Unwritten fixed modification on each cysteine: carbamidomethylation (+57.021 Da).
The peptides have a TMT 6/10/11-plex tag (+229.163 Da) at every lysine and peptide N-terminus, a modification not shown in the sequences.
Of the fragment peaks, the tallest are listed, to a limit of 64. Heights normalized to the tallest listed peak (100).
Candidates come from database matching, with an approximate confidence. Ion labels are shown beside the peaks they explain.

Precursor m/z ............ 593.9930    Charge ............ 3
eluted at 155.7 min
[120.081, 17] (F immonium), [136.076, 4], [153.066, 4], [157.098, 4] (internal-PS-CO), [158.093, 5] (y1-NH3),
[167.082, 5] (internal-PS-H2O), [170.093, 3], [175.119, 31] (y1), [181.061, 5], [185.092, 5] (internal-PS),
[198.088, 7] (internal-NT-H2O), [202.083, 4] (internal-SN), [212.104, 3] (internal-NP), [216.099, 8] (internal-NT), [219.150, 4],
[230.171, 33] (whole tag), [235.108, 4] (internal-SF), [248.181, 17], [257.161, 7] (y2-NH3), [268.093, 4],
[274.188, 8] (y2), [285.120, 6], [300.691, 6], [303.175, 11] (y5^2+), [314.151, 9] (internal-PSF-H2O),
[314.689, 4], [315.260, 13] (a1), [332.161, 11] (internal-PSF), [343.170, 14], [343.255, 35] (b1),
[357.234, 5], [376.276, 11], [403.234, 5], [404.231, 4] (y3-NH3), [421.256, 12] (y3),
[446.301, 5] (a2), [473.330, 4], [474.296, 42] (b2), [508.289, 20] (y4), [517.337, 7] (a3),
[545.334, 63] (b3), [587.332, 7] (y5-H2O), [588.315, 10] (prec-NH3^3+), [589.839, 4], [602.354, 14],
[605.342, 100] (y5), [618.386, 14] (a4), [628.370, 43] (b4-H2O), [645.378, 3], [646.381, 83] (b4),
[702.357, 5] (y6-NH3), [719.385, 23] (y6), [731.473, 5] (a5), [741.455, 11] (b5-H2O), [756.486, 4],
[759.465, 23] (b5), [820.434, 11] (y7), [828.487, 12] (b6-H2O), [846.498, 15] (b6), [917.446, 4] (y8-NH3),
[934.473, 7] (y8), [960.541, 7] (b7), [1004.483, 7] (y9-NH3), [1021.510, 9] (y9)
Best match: LMATLSNTNPSFVR
Estimated probability: 99%
Modifications: only the fixed ones
Formula: C75[13C]4H131N20[15N]O23S
Error: +1.1 ppm
Backbone bonds with an ion: 13 of 13
From protein: Myosin-14 (MYH14, Q7Z406)
Residues: 681-694
Protein's organism: Homo sapiens
Stretches of unproven order: none

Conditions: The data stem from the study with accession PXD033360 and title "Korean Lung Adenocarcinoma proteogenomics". The sample comes from Homo sapiens. The sample: material: lung tissue; clinical group: never-smoker lung adenocarcinoma without EGFR or ALK alteration; extract: tryptic peptides, high-pH reversed-phase fraction, global proteome; fraction: 24. The proteins were cleaved with trypsin. Spectra were recorded on Q Exactive using HCD fragmentation.